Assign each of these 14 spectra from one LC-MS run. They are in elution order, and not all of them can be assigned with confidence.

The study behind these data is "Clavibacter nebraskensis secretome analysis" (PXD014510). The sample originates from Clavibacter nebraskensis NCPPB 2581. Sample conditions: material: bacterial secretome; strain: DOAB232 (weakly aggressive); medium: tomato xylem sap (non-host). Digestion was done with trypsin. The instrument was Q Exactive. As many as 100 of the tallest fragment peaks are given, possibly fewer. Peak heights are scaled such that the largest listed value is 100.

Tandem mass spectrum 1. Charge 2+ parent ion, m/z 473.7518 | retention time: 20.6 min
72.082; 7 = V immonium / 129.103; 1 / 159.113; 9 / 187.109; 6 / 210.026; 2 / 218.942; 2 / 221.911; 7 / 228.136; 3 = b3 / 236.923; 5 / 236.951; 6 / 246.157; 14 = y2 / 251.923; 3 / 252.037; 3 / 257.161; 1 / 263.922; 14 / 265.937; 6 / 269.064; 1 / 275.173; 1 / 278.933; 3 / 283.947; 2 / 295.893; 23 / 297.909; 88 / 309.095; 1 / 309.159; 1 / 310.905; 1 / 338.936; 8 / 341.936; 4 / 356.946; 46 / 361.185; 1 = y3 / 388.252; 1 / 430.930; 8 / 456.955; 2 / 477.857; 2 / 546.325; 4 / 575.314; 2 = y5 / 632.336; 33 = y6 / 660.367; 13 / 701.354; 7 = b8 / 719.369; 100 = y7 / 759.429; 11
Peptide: AGVSGTIDAR (confidence 0.99)
Modified residues: none | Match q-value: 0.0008 | Species: Clavibacter nebraskensis | Neutral mass: 945.489 Da | Order not shown by the fragments: A1-V3, T6-I7, A9-R10

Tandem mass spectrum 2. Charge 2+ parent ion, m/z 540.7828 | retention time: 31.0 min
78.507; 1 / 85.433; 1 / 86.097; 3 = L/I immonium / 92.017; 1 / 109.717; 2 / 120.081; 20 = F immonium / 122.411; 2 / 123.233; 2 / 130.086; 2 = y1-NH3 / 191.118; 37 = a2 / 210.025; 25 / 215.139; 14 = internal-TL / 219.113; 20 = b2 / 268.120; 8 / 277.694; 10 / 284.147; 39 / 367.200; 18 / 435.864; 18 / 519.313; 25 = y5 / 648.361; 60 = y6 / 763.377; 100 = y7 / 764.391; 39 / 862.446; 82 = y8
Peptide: AFVDEGTTLK (confidence 0.90)
Modified residues: none | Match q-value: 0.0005 | Species: Clavibacter nebraskensis | Neutral mass: 1079.551 Da | Order not shown by the fragments: A1-F2, G6-K10

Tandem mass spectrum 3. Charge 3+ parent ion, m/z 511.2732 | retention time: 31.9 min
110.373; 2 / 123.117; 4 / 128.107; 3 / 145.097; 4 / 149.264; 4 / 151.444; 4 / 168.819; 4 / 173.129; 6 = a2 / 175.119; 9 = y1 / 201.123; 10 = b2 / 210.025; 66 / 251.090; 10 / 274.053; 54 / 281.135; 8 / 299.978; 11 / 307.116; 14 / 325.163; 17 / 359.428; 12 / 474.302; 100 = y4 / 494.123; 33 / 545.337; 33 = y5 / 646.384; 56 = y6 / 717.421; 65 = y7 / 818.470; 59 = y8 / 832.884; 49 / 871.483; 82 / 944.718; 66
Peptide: VTAGGQEATATASVLR (confidence 0.90)
Modified residues: none | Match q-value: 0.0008 | Species: Clavibacter nebraskensis | Neutral mass: 1530.798 Da | Order not shown by the fragments: V1-T2, A3-A8, S13-L15

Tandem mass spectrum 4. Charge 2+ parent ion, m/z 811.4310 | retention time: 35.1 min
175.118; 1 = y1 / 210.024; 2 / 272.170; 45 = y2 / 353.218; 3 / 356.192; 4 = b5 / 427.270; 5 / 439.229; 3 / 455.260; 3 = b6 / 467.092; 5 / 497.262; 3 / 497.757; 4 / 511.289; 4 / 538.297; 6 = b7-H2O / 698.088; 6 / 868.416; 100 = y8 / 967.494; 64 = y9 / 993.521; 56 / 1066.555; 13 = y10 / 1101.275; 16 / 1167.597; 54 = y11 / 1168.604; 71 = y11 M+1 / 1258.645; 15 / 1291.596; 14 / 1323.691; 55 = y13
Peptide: AAGVGVTVVPEASPDPR (confidence 0.99)
Modified residues: none | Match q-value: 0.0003 | Species: Clavibacter nebraskensis | Neutral mass: 1620.847 Da | Order not shown by the fragments: A1-V4, P10-D15

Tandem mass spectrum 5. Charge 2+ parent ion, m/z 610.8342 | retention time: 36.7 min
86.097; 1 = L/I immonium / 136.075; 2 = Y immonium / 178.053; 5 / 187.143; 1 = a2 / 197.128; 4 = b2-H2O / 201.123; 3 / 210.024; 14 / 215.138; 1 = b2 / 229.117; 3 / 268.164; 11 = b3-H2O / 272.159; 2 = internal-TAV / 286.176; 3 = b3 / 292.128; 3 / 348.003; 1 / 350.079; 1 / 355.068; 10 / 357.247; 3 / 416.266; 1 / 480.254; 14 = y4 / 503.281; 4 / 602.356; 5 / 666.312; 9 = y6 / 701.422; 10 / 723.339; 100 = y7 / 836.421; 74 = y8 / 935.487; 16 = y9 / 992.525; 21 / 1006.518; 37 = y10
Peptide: LTAVLGADYAAR (confidence 0.99)
Modified residues: none | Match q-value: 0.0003 | Species: Clavibacter nebraskensis | Neutral mass: 1219.654 Da | Order not shown by the fragments: L1-T2, A7-D8, Y9-R12

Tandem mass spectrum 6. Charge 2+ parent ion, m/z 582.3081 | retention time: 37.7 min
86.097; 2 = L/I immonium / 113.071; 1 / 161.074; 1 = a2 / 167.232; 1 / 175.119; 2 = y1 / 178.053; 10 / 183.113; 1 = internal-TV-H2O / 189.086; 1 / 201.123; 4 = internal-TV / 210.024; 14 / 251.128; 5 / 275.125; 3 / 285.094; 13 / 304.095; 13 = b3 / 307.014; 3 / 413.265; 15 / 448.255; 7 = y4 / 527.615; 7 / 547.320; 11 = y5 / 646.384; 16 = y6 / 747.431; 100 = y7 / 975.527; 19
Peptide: GMDITVVTTAR (confidence 0.99)
Modified residues: none | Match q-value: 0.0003 | Species: Clavibacter nebraskensis | Neutral mass: 1162.602 Da | Order not shown by the fragments: G1-D3, T8-A10

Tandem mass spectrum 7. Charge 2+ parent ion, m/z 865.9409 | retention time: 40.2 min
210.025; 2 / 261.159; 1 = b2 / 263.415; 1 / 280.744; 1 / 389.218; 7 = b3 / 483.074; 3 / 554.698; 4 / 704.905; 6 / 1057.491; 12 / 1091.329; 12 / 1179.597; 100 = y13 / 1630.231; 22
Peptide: FLQYPGTTAGTGVYAGK (confidence 0.60)
Neutral mass: 1729.867 Da

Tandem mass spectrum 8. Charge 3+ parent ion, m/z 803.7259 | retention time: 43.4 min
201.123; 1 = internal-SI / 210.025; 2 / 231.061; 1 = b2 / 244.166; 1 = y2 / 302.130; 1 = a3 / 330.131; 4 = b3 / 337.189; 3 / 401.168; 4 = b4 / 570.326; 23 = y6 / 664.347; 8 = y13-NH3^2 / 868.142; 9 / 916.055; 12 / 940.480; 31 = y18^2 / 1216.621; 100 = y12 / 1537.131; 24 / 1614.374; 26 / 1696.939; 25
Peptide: DDVAEPAYFGKPAYDSIPAGTPK (confidence 0.90)
Modified residues: none | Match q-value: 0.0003 | Species: Clavibacter nebraskensis | Neutral mass: 2408.156 Da | Order not shown by the fragments: P6-K11, P12-I17, P18-T21, P22-K23

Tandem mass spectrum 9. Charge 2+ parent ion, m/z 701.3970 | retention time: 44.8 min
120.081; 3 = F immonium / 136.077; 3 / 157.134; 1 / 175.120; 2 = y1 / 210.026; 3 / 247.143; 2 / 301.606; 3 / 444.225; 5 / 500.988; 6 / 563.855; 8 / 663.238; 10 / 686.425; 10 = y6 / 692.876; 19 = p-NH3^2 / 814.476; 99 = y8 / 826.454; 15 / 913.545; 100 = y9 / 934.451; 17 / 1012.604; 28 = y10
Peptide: FGGQVVGAGEIIVR (confidence 0.90)
Modified residues: none | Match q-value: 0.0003 | Species: Clavibacter nebraskensis | Neutral mass: 1400.779 Da | Order not shown by the fragments: F1-Q4, G7-A8, G9-V13

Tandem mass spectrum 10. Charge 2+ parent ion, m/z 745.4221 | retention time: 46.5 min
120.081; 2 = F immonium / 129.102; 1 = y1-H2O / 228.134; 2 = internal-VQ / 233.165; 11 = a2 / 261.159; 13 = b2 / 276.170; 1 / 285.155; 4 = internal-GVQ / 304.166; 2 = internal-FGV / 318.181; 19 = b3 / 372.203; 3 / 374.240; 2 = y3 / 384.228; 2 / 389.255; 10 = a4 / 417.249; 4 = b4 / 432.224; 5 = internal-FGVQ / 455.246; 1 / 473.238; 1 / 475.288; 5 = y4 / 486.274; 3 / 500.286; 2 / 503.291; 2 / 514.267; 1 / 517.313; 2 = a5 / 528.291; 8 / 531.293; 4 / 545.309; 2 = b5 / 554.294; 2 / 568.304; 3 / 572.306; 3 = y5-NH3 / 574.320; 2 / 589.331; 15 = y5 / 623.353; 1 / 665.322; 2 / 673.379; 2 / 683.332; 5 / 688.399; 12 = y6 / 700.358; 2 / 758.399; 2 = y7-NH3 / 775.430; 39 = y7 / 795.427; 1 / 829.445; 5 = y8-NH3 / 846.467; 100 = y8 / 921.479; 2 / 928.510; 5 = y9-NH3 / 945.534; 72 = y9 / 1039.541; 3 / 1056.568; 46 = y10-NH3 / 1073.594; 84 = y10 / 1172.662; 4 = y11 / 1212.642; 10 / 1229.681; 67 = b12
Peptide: IFGVQVASVNTLNK (confidence 0.99)
Modified residues: none | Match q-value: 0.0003 | Species: Clavibacter nebraskensis | Neutral mass: 1488.830 Da | Order not shown by the fragments: I1-F2, N13-K14

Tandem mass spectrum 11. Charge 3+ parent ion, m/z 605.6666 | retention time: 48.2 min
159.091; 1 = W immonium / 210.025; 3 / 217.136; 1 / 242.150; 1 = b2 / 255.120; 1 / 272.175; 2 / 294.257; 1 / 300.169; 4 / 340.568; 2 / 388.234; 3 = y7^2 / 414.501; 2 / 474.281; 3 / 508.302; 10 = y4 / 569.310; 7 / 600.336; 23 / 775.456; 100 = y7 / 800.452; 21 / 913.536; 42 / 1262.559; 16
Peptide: IQFQTHWVPGLPHVR (confidence 0.60)
Neutral mass: 1813.978 Da

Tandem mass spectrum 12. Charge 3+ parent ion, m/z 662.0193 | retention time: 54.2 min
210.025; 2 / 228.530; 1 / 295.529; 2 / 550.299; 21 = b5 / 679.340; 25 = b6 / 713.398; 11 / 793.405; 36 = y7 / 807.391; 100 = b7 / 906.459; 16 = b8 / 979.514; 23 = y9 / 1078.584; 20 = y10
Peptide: HVELAEQVVSVGDEVFVK (confidence 0.90)
Modified residues: none | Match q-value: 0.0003 | Species: Clavibacter nebraskensis | Neutral mass: 1983.036 Da | Order not shown by the fragments: H1-A5, S10-V11, G12-K18

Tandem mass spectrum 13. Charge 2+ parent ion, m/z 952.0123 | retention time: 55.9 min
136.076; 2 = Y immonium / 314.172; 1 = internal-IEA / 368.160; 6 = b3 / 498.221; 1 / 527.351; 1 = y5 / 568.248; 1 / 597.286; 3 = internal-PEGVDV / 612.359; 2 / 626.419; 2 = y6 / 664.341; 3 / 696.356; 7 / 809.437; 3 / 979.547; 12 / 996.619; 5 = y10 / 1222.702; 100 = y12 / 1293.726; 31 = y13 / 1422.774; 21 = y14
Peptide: FGYIEAPEGVDVVLVAPK (confidence 0.90)
Modified residues: none | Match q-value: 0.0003 | Species: Clavibacter nebraskensis | Neutral mass: 1902.010 Da | Order not shown by the fragments: F1-Y3, P7-E8, G9-V12, L14-K18

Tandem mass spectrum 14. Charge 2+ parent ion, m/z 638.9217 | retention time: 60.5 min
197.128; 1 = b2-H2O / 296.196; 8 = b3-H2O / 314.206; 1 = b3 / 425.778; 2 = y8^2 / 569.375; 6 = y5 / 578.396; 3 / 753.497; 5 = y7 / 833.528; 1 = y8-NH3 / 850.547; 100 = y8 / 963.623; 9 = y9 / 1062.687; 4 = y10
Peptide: LTVLPIAPLLAR (confidence 0.90)
Modified residues: none | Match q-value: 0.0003 | Species: Clavibacter nebraskensis | Neutral mass: 1275.829 Da | Order not shown by the fragments: L1-T2, I6-A7, P8-R12